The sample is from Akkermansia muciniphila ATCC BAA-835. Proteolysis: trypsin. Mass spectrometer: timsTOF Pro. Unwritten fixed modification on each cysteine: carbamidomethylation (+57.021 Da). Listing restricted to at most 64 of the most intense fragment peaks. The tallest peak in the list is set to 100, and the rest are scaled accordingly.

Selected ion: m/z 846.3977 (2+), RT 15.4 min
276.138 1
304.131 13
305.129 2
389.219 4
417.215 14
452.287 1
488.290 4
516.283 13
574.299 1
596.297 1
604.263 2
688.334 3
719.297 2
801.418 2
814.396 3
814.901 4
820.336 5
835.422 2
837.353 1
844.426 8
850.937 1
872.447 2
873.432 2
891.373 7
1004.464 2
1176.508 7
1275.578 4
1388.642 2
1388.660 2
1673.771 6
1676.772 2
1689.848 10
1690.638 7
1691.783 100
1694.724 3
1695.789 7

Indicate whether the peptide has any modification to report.
Reportable modification: yes; oxidation on M1.

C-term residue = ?
Arginine, R.

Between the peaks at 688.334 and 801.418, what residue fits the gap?
The peaks are 113.084 apart, matching leucine or isoleucine (L/I) with residue mass 113.084.

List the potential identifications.
M[Oxidation]GVIVGDLATDNDAER, very strong, 99%

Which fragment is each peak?
a_3+ = 276.138, b_3+ = 304.131, a_4+ = 389.219, b_4+ = 417.215, b_5-CH4SO+ = 452.287, a_5+ = 488.290, b_5+ = 516.283, y_5+ = 604.263, b_7+ = 688.334, y_6+ = 719.297, b_8+ = 801.418, p-CH4SO++ = 814.396, p-CH4SO++ iso1 = 814.901, y_7+ = 820.336, b_9+ = 872.447, y_8+ = 891.373, y_9+ = 1004.464, y_11+ = 1176.508, y_12+ = 1275.578, b_14+ = 1388.642, y_13+ = 1388.660, p+ = 1691.783

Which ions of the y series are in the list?
y5, y6, y7, y8, y9, y11, y12 and y13.

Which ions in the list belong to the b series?
b3, b4, b5, b7, b8, b9 and b14.

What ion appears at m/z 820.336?
What appears at m/z 820.336 is y_7+, namely the last 7 residues (TDNDAER), charge 1+.